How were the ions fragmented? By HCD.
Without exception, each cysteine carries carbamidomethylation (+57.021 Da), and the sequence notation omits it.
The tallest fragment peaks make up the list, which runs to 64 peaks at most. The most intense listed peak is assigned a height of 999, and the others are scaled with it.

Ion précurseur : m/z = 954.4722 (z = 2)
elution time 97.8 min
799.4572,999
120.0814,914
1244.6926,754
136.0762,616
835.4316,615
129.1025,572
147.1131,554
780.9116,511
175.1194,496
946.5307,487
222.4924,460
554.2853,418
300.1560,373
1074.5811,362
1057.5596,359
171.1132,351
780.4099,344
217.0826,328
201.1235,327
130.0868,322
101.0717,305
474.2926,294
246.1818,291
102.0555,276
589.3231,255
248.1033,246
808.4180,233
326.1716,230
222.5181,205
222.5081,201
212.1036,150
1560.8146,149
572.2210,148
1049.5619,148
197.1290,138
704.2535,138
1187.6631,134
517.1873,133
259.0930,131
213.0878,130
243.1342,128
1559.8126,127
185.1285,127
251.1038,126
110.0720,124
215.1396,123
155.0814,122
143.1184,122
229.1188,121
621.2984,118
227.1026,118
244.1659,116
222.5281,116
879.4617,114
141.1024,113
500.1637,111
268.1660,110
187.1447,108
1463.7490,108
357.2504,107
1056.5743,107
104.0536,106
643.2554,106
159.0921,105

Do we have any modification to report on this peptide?
None.

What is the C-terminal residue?
K = lysine.

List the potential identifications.
TDADNFGIQFPLDLDVK
How sure: high

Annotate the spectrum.
101.0717,Imm-Q
120.0814,Imm-F
129.1025,y1-H2O
130.0868,y1-NH3
147.1131,y1
217.0826,b2
246.1818,y2
326.1716,int. PLD
474.2926,y4
500.1637,b5-NH3
517.1873,b5
554.2853,int. PLDLD
589.3231,y5
704.2535,b7-NH3
799.4572,y7
946.5307,y8
1056.5743,y9-H2O
1057.5596,y9-NH3
1074.5811,y9
1187.6631,y10
1244.6926,y11

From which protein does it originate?
Phospholipid scramblase 1 (PLSCR1, O15162), residues 272 to 288.

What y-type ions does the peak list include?
y1, y2, y4, y5, y7, y8, y9, y10 and y11.

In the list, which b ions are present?
b2 and b5.